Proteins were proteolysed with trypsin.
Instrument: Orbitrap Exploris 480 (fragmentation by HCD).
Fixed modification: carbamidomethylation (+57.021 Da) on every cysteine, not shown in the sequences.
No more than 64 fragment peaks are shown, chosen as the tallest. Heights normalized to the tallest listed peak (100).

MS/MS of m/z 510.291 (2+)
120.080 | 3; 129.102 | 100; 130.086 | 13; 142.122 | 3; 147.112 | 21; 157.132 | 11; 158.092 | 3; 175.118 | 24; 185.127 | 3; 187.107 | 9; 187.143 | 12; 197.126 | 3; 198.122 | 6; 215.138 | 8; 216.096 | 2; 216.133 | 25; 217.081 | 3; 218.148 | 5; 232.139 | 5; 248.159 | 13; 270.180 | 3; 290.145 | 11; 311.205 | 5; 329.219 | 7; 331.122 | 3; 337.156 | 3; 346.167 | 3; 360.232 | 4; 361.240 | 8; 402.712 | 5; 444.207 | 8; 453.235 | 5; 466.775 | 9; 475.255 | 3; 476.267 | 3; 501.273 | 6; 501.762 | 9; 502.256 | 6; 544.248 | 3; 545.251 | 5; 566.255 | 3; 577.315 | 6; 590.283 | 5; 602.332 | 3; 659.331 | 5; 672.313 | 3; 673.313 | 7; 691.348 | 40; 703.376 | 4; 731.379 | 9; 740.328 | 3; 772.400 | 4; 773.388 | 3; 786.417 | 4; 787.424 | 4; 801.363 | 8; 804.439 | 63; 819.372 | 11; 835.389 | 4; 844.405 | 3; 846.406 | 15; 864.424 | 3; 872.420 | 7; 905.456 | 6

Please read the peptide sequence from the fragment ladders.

The 2+ precursor ion, m/z 510.291, has neutral mass 1018.567 Da.

y series read C-terminus first; origin at water plus a proton (19.018):
y1 147.112: +128.094 = K
y2 248.159: +101.047 = T
y3 361.240: +113.081 = L/I
y4 476.267: +115.027 = D
y5 577.315: +101.048 = T
y6 691.348: +114.033 = N
y7 804.439: +113.091 = L/I
Remainder from the last y ion to MH+: 215.14 = a gap, perhaps K + S

Stepping through the b ions from the N-terminus, beginning from a proton (1.007):
b2 216.133: +215.126 = a gap, perhaps K + S
b3 329.219: +113.086 = L/I
b ion 659.331: +330.112 = an unassigned stretch
Whole peptide (MH+, less water) minus the last b ion: 342.23 = an unassigned stretch

Putting the steps together: [215.126 Da]LNTDLTK. This is not a full sequence. Each L may be isoleucine.

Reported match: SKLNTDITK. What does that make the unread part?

Gap 215.126 -> SK (215.127)
Peptide mass: 1018.566 Da (calculated).

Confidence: 0.99
What each peak is:
- y1-H2O, 129.102
- y1-NH3, 130.086
- y1, 147.112
- b2-H2O, 198.122
- b2, 216.133
- y2, 248.159
- b3-H2O, 311.205
- b3, 329.219
- int NTD, 331.122
- y3, 361.240
- int LNTD, 444.207
- y8^2, 466.775
- y4, 476.267
- precursor-H2O^2, 501.273
- y5, 577.315
- b6, 659.331
- y6, 691.348
- y7-H2O, 786.417
- y7-NH3, 787.424
- y7, 804.439